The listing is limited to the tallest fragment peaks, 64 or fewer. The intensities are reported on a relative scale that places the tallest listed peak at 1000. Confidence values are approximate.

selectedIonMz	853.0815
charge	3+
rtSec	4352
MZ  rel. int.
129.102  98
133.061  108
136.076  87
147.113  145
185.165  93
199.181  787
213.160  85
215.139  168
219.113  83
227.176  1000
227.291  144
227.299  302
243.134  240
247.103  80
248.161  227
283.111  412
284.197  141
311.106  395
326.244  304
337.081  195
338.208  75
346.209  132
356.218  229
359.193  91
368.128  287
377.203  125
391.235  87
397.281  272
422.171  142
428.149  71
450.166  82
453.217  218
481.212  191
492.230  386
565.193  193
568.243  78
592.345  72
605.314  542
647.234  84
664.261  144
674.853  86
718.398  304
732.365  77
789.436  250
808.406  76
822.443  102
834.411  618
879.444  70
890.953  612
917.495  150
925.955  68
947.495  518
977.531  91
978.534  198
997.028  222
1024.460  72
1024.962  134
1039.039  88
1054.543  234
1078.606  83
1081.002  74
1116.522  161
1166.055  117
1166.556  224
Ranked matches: {"AC(triox)NLDVILGFDGSRDQNVFVAQK": "fairly high"}
Mods: trioxidation on C2
Theoretical neutral mass: 2556.2279 Da
Mass error: -2.0 ppm
Bond coverage: 11 of 22
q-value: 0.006
Taxon: Homo sapiens
Neutral mass: 2556.223 Da
Ions assigned:
y1-H2O: 129.102
y1: 147.113
internal ILG: 284.197
internal VIL: 326.244
b3: 337.081
y3: 346.209
a4: 422.171
b4: 450.166
b5: 565.193
y5: 592.345
b6-NH3: 647.234
b6: 664.261
y12²⁺: 674.853
y13²⁺: 732.365
y15²⁺: 834.411
y16²⁺: 890.953
y17²⁺: 947.495
y18²⁺: 997.028
y19²⁺: 1054.543

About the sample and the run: The material is from Homo sapiens. Proteins were digested with trypsin. For these measurements the instrument was Orbitrap Exploris 480 and fragmentation was done by HCD.